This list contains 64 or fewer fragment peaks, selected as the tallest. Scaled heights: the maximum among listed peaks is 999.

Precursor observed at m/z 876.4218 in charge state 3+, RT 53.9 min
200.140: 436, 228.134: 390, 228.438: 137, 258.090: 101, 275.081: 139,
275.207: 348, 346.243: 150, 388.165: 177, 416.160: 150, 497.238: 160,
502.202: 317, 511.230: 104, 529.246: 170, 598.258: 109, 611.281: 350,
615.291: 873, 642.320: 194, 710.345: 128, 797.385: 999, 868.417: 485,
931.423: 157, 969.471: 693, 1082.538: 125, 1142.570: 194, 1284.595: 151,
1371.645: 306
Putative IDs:
  NLC[Carbamidomethyl]NIPC[Carbamidomethyl]SALLSSDITASVNC[Trioxidation]AKK, tentative
Precursor neutral mass: 2626.244 Da
Peak assignments: 200.140 is a2, 228.134 is b2, 258.090 is int(PC[Carbamidomethyl]), 275.081 is int(C[Carbamidomethyl]N), 275.207 is y2, 346.243 is y3, 388.165 is b3, 416.160 is int(PC[Carbamidomethyl]SA), 497.238 is y4, 502.202 is b4, 529.246 is int(PC[Carbamidomethyl]SAL), 598.258 is b5-NH3, 611.281 is y5, 615.291 is b5, 710.345 is y6, 797.385 is y7, 868.417 is y8, 969.471 is y9, 1082.538 is y10, 1284.595 is y12, 1371.645 is y13

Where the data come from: The sample was prepared from Caulobacter vibrioides. Sample conditions: strain: NA1000 derivative; material: cells; extract: anti-FLAG co-immunoprecipitation after formaldehyde crosslinking. Protein digestion was performed with trypsin. The spectra come from Q Exactive Plus, and fragmentation was by HCD.